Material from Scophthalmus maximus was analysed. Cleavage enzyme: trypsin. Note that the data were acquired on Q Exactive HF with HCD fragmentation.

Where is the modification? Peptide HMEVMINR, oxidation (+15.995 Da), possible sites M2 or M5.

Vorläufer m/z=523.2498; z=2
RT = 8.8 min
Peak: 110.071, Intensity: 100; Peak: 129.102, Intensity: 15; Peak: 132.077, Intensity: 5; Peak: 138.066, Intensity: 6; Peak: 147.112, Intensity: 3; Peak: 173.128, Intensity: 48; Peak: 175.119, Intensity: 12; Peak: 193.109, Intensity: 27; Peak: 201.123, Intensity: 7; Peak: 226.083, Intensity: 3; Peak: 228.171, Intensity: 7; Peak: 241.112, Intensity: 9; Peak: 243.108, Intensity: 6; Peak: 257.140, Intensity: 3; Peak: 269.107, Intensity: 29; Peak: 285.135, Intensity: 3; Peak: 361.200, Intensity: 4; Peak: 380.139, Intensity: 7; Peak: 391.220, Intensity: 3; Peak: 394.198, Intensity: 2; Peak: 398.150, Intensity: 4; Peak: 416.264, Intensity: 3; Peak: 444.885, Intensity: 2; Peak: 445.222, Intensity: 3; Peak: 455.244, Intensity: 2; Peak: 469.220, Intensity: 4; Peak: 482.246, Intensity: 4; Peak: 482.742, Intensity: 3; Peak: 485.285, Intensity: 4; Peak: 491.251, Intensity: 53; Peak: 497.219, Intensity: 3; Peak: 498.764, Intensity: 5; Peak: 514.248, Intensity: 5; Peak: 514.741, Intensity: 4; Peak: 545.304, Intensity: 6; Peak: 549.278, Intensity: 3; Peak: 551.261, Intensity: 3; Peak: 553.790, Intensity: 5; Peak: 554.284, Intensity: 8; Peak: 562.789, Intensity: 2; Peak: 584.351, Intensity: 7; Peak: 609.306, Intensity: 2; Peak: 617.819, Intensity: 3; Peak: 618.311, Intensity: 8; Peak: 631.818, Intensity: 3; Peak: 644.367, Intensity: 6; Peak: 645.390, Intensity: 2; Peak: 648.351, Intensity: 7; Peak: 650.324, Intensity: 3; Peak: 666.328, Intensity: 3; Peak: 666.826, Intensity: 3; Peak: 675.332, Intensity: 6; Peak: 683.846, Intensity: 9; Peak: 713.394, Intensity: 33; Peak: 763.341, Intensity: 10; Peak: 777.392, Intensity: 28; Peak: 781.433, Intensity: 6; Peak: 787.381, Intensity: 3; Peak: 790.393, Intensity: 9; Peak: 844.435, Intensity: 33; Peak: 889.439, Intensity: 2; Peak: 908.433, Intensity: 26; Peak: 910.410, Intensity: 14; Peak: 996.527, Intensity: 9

Localized to M5: HMEVM[Oxidation]INR. The modification must be on M5, not on M2, to fit b2 at 269.107, y5 at 648.351 and y6 at 777.392.

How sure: 0.99
Assignments: 175.12 y1, 549.28 y4, 648.35 y5, 777.39 y6, 908.43 y7, 269.11 b2, 398.15 b3, 497.22 b4, 485.29 y4-CH4SO, 584.35 y5-CH4SO, 713.39 y6-CH4SO, 844.44 y7-CH4SO, 380.14 b3-H2O, 241.11 a2, 469.22 a4, 491.25 precursor-CH4SO++, 514.25 precursor-H2O++, 514.74 precursor-NH3++, 110.07 imm(H)
Probably co-isolated: SINQQSGAHVELQR, charge 3, m/z 522.94; its peaks: 201.12 b2, 416.26 y3, 545.30 y4, 781.43 y6, 996.53 y9